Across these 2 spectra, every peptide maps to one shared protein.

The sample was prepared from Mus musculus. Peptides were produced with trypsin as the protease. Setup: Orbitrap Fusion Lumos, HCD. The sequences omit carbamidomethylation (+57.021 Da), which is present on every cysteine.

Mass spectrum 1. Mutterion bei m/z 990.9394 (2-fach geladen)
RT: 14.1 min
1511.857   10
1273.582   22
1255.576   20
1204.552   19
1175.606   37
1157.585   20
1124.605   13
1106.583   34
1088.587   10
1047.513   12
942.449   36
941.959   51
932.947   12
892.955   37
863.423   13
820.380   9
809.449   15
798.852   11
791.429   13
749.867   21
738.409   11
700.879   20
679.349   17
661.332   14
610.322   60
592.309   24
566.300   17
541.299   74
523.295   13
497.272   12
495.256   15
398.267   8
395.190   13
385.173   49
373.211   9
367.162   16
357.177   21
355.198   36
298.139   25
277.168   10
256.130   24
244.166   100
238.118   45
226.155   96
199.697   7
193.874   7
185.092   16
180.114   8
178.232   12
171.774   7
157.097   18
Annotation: y2 (244.166), y3 (373.211), y5 (541.299), y11 (1204.552), y14^2 (798.852), b2 (185.092), b3 (256.130), b4 (385.173), b6 (610.322), b12 (1273.582), y2-H2O (226.155), y3-H2O (355.198), y5-H2O (523.295), y7-H3PO4 (738.409), y8-H3PO4 (809.449), y11-H3PO4 (1106.583), y14-H3PO4^2 (749.867), b3-H2O (238.118), b4-H2O (367.162), b6-H2O (592.309), b7-H3PO4 (679.349), b11-H3PO4 (1047.513), b12-H3PO4 (1175.606), b12-H2O (1255.576), b16-H3PO4^2 (820.380), a2 (157.097), a4 (357.177), p-H3PO4^2 (941.959), internal PAE (298.139), internal PAEP (395.190), internal PAEAK (497.272)
Interpretation: SPAEPKS(+79.97)PAEAKS(+79.97)PAEPK
Assignment confidence: 98%
Other contenders: n/a

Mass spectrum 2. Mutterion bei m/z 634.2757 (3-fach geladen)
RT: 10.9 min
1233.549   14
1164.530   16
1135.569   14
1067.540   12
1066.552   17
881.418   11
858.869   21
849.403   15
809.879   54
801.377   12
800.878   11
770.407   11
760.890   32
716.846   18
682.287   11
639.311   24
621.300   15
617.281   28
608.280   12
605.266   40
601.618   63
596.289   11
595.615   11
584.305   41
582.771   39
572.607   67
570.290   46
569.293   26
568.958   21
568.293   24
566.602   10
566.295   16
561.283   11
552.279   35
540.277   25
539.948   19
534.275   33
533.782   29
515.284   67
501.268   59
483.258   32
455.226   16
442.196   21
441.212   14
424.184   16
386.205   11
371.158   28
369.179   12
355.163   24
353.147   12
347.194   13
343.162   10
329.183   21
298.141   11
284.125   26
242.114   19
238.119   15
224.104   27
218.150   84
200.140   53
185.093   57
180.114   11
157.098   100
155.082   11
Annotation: y2 (218.150), y3 (347.194), y5 (501.268), y11 (1164.530), y11^2 (582.771), y16^2 (858.869), y17^3 (605.266), b2 (185.093), b3 (242.114), b4 (371.158), b5 (442.196), b6 (570.290), b12 (1233.549), b12^2 (617.281), y2-H2O (200.140), y3-H2O (329.183), y4-H2O (386.205), y5-H2O (483.258), y11-H3PO4 (1066.552), y11-H3PO4^2 (533.782), y14-H3PO4^2 (716.846), y16-H3PO4^2 (809.879), b3-H2O (224.104), b4-H2O (353.147), b5-H2O (424.184), b6-H2O (552.279), b7-H3PO4 (639.311), b12-H3PO4 (1135.569), b12-H3PO4^2 (568.293), b12-H2O^2 (608.280), a2 (157.098), a4 (343.162), p-H3PO4^3 (601.618), internal PG (155.082), internal PGE (284.125), internal PAE (298.141), internal PGEA (355.163), internal PAEA (369.179)
Interpretation: SPGEAKS(+79.97)PAEAKS(+79.97)PGEAK
Assignment confidence: 99%
Other contenders: n/a

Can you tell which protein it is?
Neurofilament heavy polypeptide (Nefh, P19246).

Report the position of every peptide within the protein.
SPGEAKSPAEAKSPGEAK (529-546), SPAEPKSPAEAKSPAEPK (565-582).

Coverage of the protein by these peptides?
3% (36 of 1090 residues).